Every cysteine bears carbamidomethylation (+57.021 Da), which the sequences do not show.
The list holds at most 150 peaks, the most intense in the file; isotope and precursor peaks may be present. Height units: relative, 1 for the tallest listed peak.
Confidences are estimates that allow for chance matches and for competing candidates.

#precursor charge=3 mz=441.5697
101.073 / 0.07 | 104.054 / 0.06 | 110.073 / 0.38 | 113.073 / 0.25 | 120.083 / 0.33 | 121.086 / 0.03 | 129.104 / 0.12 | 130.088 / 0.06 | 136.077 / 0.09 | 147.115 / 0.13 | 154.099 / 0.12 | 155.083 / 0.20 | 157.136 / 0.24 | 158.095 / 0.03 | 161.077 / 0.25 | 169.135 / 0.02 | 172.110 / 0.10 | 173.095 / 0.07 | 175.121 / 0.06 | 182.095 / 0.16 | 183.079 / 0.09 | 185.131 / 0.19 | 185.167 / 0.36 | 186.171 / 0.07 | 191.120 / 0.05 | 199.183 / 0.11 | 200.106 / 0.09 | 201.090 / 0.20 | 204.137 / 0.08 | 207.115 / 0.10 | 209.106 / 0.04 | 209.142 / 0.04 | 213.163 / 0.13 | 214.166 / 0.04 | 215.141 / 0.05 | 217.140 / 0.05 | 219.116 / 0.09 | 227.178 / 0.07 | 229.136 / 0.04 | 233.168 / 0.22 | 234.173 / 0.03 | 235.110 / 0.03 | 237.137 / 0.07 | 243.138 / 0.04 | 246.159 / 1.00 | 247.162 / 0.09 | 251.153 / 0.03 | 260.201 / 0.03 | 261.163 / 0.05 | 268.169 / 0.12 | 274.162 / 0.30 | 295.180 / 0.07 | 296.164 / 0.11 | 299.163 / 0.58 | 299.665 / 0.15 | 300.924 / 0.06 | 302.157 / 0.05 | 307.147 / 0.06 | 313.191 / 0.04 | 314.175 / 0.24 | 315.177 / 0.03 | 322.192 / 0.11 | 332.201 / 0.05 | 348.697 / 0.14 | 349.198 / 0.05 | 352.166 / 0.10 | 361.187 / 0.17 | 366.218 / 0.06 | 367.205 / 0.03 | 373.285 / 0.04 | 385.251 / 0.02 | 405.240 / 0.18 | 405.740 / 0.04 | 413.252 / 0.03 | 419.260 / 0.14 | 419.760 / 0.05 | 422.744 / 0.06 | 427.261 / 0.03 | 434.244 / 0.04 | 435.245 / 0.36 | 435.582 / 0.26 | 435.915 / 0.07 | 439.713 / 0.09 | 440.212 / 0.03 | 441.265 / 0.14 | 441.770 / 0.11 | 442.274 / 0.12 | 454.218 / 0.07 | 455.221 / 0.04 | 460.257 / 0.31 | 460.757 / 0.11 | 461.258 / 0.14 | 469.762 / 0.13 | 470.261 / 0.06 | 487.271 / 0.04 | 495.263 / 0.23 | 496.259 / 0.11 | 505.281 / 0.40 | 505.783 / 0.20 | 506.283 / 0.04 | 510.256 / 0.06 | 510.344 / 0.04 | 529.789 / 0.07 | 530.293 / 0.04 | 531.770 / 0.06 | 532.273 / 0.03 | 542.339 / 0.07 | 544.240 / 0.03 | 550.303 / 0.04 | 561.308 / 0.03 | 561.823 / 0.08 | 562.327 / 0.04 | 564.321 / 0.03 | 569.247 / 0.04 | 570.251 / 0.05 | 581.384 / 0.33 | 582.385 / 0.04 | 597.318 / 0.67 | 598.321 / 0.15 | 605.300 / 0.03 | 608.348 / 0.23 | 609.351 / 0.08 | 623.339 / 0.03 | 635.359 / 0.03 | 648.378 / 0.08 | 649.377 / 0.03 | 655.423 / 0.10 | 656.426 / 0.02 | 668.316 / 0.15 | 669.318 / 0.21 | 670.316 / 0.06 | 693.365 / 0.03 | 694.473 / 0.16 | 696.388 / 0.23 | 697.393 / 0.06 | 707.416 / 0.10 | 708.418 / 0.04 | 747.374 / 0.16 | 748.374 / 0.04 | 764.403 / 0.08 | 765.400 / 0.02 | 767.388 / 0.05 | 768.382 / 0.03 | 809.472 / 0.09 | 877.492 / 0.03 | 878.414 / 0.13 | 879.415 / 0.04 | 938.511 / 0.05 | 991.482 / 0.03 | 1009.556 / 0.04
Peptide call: LFALMGENKDGK (90%)
PTMs: none
Molecular formula: C58H95N15O18S
Precursor mass error: +13.0 ppm
Share of listed intensity explained: 11%
Cleavages seen: 7 of 11
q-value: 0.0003
Precursor neutral mass: 1321.687 Da
Peak assignments: immonium M at 104.054 | immonium F at 120.083 | immonium F isotope at 121.086 | y1-H2O at 129.104 | y1-NH3 at 130.088 | y1 at 147.115 | y2 at 204.137 | a2 at 233.168 | a2 isotope at 234.173 | b2 at 261.163 | b3 at 332.201 | y8++ at 439.713 | y8++ isotope at 440.212 | y9++ at 496.259 | y10++ at 531.770 | y10++ isotope at 532.273 | y5 at 561.308 | y7 at 747.374 | y7 isotope at 748.374 | y8 at 878.414 | y8 isotope at 879.415
Looks chimeric with: QAIAELVHVDAR (3+), giving y1 at 175.121 | b2 at 200.106 | y2 at 246.159 | b3 at 313.191 | y3 at 361.187 | y4 at 460.257 | y5 at 597.318 | y6 at 696.388 | y7 at 809.472 | y9 at 1009.556

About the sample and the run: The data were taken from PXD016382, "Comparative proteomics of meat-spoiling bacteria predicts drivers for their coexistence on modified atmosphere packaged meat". Enzyme: trypsin. The measurements used Q Exactive HF-X as the mass spectrometer and HCD for fragmentation.